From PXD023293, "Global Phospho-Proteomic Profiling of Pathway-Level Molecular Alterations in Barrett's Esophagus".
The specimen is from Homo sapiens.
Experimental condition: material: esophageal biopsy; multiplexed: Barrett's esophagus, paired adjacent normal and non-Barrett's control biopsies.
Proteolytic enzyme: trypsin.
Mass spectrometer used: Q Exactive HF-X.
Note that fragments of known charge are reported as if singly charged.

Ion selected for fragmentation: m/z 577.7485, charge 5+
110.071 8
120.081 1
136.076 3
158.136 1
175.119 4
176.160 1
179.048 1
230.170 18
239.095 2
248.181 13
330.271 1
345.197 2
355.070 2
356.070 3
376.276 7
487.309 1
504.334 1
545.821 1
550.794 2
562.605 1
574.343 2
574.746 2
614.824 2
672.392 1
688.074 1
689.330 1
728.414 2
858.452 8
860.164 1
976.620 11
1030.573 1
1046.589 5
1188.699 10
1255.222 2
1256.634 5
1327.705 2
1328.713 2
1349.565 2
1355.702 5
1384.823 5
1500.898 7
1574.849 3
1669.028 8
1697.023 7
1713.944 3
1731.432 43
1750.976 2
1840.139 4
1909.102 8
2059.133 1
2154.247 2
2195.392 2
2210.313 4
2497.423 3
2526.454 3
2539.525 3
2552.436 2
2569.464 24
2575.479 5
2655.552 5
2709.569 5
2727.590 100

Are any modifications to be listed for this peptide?
Yes. To report: a TMT 6/10/11-plex tag on the N-terminus, a TMT 6/10/11-plex tag on K5, a TMT 6/10/11-plex tag on K7, a TMT 6/10/11-plex tag on K12 and a TMT 6/10/11-plex tag on K15.

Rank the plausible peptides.
  (tmt)-DSQEK(tmt)PK(tmt)PVPDK(tmt)ENK(tmt) (prob. 99%)

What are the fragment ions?
230.170 (intact tag); 345.197 (b1); 376.276 (y1); 574.343 (parent-17(5+)); 689.330 (b4); 976.620 (y4); 1046.589 (b5); 1188.699 (y6); 1255.222 (b14(2+)); 1384.823 (y8); 1500.898 (b7); 1669.028 (a9); 1697.023 (b9); 1909.102 (b11)

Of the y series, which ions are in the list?
y1, y4, y6 and y8.

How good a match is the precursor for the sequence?
Error +0.6 ppm vs. calculated m/z 577.7482.

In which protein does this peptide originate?
Antiviral innate immune response receptor RIG-I (RIGI, O95786), residues 792 to 806.

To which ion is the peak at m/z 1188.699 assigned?
m/z: 1188.699 | Ion: y6 | Description: the last 6 residues (PDKENK), charge 1+